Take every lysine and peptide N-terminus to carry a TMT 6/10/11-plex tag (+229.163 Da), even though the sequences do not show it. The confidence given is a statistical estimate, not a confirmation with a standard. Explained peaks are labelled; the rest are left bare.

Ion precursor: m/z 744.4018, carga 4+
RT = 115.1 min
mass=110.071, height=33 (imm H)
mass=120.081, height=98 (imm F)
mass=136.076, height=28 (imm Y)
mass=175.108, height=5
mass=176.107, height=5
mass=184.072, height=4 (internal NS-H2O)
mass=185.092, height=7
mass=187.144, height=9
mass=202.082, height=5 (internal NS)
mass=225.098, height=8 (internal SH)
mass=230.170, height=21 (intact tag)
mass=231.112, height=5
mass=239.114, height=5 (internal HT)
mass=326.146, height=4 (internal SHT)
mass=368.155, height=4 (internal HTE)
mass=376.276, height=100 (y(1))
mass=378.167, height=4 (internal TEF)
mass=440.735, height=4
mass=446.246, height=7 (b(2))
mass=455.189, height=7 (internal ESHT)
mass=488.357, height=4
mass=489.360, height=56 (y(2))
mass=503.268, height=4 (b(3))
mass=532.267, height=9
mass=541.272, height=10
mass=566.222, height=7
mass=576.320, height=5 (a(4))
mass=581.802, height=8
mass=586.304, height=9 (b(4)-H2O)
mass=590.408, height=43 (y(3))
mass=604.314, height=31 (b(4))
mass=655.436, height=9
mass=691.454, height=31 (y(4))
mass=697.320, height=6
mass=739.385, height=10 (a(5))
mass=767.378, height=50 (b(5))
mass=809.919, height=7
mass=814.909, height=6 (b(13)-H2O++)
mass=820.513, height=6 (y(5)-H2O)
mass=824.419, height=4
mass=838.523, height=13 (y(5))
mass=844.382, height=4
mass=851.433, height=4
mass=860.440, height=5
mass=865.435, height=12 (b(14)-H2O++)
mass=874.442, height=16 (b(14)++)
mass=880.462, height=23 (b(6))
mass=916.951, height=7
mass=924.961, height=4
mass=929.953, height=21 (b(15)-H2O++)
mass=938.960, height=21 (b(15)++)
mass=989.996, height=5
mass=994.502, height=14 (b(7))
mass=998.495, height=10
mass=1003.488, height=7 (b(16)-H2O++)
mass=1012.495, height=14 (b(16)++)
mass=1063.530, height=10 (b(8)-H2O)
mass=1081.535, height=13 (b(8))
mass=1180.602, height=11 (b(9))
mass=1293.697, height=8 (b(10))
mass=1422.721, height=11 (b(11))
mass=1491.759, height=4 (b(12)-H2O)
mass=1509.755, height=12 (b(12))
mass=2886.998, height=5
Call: SEGTYLNSVIESHTEFIFTTIK (secure, 99%)
Modifications: only the fixed ones
Molecular formula: C130[13C]8H214N28[15N]2O42
Calculated monoisotopic mass: 2973.5741 Da
Error: +1.3 ppm
Intensity explained: 85%
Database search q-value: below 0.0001
Source protein: Isoleucine--tRNA ligase, cytoplasmic (IARS1, P41252)
Protein positions: 1017-1038
Organism: Homo sapiens

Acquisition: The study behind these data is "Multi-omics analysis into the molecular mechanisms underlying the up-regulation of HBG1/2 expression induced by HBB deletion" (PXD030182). The sample was obtained from Homo sapiens. Conditions of this sample: strain: HUDEP2; material: cells; mixed conditions: wild type and HBB knockout. Digestion: trypsin. Peptides were fragmented with HCD and the spectra were recorded on LTQ Orbitrap.